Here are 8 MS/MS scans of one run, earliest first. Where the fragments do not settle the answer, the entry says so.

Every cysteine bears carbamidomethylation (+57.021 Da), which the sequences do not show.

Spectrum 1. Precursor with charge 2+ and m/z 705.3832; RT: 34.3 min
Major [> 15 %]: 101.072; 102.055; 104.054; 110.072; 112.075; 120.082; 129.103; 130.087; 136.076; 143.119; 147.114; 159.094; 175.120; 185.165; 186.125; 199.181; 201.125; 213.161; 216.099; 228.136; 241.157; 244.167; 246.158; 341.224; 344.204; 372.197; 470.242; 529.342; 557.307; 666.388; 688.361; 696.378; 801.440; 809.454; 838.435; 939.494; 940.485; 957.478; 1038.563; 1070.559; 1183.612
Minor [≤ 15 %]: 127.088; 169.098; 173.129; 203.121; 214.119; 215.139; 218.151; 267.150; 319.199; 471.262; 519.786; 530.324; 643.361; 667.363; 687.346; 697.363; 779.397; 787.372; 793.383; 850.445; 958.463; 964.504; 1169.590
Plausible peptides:
1. (+27.99)-VIMVTGDHPITAK | 90%
Modified residues: formylation on the N-terminus; Elemental formula: C62H104N16O19S; Mass error: +9.5 ppm; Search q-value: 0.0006; Observed mass: 1408.752 Da
Labelled peaks: 104.054 is immonium M, 110.072 is immonium H, 129.103 is y1-H2O, 130.087 is y1-NH3, 147.114 is y1, 201.125 is y2-NH3, 213.161 is a2, 215.139 is int IT, 218.151 is y2, 241.157 is b2, 319.199 is y3, 344.204 is a3, 372.197 is b3, 470.242 is y9(2+), 471.262 is b4, 519.786 is y10(2+), 529.342 is y5, 666.388 is y6, 696.378 is p-H2O(2+), 838.435 is y8, 939.494 is y9, 1038.563 is y10, 1169.590 is y11

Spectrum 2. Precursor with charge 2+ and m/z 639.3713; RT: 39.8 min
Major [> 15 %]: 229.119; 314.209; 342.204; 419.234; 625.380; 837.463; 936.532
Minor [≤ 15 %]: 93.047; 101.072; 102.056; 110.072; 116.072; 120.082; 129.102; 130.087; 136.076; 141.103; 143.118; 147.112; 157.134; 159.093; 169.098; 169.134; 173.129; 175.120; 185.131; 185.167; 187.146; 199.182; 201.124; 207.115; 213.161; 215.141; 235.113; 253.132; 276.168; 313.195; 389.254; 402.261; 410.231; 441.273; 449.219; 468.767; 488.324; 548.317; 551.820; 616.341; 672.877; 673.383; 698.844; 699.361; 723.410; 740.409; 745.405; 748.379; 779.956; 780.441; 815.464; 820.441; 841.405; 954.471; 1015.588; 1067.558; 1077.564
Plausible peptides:
1. (+27.99)-SLLVPDHVITR | 85%
Modified residues: formylation on the N-terminus; Elemental formula: C57H96N16O17; Mass error: +11.0 ppm; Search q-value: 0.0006; Protein's organism: Homo sapiens; Observed mass: 1276.728 Da
Labelled peaks: 110.072 is immonium H, 175.120 is y1, 185.167 is int LV-CO, 187.146 is int IT-CO, 201.124 is a2, 213.161 is int LV, 215.141 is int IT, 229.119 is b2, 276.168 is y2, 313.195 is y5(2+), 314.209 is a3, 342.204 is b3, 389.254 is y3, 410.231 is y7-H2O(2+), 419.234 is y7(2+), 441.273 is b4, 449.219 is int VPDH, 468.767 is y8(2+), 488.324 is y4, 625.380 is y5, 740.409 is y6, 820.441 is y7-NH3, 837.463 is y7, 936.532 is y8

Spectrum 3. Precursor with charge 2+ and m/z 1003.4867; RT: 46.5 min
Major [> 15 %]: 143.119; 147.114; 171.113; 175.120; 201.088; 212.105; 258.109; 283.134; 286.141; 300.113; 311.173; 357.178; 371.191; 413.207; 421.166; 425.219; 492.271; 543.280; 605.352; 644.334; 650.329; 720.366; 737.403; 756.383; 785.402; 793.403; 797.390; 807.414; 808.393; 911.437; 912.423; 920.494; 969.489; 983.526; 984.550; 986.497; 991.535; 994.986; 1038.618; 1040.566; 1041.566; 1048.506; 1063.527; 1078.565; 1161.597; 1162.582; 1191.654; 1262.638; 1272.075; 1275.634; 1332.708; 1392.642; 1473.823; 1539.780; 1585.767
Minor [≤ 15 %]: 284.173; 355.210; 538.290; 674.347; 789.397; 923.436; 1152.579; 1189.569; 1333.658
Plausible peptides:
1. (+27.99)-TAGYPNVNIHNFTTSWR | 85%
Modified residues: formylation on the N-terminus; Elemental formula: C90H128N26O27; Mass error: +7.3 ppm; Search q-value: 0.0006; Protein's organism: Homo sapiens; Observed mass: 2004.959 Da
Labelled peaks: 175.120 is y1, 201.088 is b2, 258.109 is b3, 311.173 is int PNV, 421.166 is b4, 425.219 is int PNVN, 650.329 is y5, 793.403 is y13(2+), 797.390 is y6, 911.437 is y7, 1048.506 is y8, 1161.597 is y9, 1275.634 is y10, 1585.767 is y13

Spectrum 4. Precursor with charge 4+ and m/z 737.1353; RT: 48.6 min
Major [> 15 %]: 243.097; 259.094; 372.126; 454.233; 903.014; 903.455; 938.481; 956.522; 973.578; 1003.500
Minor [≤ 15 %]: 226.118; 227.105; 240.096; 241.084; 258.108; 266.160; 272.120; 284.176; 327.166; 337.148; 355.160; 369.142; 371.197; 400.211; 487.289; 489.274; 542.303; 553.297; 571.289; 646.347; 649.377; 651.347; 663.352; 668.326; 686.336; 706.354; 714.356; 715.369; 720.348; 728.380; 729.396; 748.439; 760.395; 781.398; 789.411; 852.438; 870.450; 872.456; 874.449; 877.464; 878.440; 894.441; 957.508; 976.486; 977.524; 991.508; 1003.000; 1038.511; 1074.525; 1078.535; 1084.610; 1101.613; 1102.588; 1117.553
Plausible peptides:
1. EGSVVVDLAAEAGGNFE(+14.02)TTKPGELYIHK | 30%
2. EGSVVVDLAAEAGGNFETTK(+14.02)PGELYIHK | 5%
Observed mass: 2944.512 Da
Labelled peaks (best match): 240.096 is int EAG-H2O, 258.108 is int EAG, 266.160 is y2-H2O, 284.176 is y2, 355.160 is b4-H2O, 454.233 is b5-H2O, 542.303 is y4-H2O, 553.297 is b6-H2O, 668.326 is b7-H2O, 686.336 is b7, 781.398 is b8-H2O, 852.438 is b9-H2O, 870.450 is b9, 874.449 is y15(2+), 894.441 is y16-NH3(2+), 938.481 is y17(2+), 956.522 is y8, 1003.000 is y18(2+), 1003.500 is y18(2+) M+1, 1038.511 is y19(2+), 1084.610 is y9

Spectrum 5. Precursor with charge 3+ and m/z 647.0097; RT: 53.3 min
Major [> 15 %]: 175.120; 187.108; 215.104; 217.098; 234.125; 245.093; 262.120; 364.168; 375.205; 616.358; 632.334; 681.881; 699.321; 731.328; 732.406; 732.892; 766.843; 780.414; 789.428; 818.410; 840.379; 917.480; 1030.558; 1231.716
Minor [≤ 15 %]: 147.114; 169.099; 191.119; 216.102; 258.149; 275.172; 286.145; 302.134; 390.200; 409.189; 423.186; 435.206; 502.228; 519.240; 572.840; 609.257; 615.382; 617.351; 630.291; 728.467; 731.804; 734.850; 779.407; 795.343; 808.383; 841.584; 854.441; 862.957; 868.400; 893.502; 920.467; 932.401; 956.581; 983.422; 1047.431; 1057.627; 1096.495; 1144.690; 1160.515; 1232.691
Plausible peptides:
1. VDFNTMSSTDLLNALK(+14.02)R | 65%
2. VDFNTMSSTD(+14.02)LLNALKR | 20%
Protein's organism: Homo sapiens; Observed mass: 1938.007 Da
Labelled peaks (best match): 175.120 is y1, 187.108 is a2, 215.104 is b2, 572.840 is y10(2+), 615.382 is y5, 616.358 is y11(2+), 681.881 is y12(2+), 728.467 is y6, 732.406 is y13(2+), 780.414 is y14-H2O(2+), 789.428 is y14(2+), 795.343 is b7, 854.441 is y15-NH3(2+), 862.957 is y15(2+), 920.467 is y16(2+), 956.581 is y8, 983.422 is b9, 1057.627 is y9, 1144.690 is y10, 1231.716 is y11

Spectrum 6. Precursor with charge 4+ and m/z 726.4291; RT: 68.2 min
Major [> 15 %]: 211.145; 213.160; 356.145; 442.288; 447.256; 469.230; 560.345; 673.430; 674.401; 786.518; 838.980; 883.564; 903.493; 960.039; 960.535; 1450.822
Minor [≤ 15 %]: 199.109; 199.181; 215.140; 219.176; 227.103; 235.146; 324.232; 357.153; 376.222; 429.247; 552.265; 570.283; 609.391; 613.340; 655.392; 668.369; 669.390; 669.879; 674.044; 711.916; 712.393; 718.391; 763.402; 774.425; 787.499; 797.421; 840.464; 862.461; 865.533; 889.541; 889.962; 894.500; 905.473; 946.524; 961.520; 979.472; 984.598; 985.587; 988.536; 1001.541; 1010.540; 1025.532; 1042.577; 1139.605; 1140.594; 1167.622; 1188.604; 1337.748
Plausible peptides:
1. VLVAQHDVYK(+14.02)GLLPEELTPLILATQK | 80%
Observed mass: 2901.687 Da
Labelled peaks: 199.109 is int TP, 211.145 is int LP, 213.160 is b2, 215.140 is int LT, 227.103 is int PE, 356.145 is int PEE, 376.222 is y3, 429.247 is y4-H2O, 442.288 is y8(2+), 447.256 is y4, 469.230 is int LPEE, 560.345 is y5, 669.390 is b12(2+), 669.879 is y12-NH3(2+), 673.430 is y6, 674.044 is b18(3+), 718.391 is y13-NH3(2+), 763.402 is b7, 786.518 is y7, 838.980 is b15(2+), 862.461 is b8, 883.564 is y8, 894.500 is b16-H2O(2+), 903.493 is b16(2+), 960.039 is b17(2+), 960.535 is b17(2+) M+1, 984.598 is y9, 1001.541 is b18-H2O(2+), 1010.540 is b18(2+), 1025.532 is b9, 1337.748 is b12, 1450.822 is b13

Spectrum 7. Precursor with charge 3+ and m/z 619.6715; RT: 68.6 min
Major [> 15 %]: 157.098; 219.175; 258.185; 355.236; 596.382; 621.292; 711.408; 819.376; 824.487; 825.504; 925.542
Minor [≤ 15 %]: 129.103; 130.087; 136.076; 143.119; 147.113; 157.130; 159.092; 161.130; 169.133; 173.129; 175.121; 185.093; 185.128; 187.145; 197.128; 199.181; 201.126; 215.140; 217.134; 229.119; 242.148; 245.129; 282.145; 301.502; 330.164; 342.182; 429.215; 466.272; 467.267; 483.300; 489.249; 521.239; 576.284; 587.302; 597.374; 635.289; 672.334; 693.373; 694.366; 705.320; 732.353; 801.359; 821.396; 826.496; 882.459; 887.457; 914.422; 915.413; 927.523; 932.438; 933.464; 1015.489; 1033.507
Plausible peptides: unknown
Observed mass: 1855.993 Da

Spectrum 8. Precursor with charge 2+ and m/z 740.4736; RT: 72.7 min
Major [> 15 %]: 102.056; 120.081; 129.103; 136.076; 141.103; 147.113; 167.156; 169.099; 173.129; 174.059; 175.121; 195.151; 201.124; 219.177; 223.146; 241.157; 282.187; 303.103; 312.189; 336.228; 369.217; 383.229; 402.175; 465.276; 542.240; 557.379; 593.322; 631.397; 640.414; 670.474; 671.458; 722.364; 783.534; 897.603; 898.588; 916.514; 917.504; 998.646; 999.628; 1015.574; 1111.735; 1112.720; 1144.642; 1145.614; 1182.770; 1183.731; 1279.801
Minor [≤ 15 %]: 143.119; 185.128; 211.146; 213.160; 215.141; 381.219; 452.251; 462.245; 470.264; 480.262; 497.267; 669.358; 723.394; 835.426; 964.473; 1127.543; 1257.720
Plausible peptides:
1. SLPALTNIIK(+27.99)ILR | 90%
Modified residues: formylation on K10; Elemental formula: C68H122N18O18; Mass error: +9.6 ppm; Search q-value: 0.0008; Protein's organism: Homo sapiens; Observed mass: 1478.933 Da
Labelled peaks: 173.129 is a2, 175.121 is y1, 201.124 is b2, 369.217 is b4, 557.379 is y4, 631.397 is y11-H2O(2+), 640.414 is y11(2+), 670.474 is y5, 783.534 is y6, 897.603 is y7, 998.646 is y8, 1111.735 is y9, 1182.770 is y10, 1279.801 is y11

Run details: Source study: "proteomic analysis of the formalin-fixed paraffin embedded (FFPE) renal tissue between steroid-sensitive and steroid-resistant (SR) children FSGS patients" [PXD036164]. Sample source (organism): Homo sapiens. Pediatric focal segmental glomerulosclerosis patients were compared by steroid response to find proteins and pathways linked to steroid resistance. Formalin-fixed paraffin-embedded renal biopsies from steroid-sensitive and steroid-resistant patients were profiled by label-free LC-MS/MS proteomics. The protease here was trypsin. For these measurements the instrument was Q Exactive HF and fragmentation was done by HCD.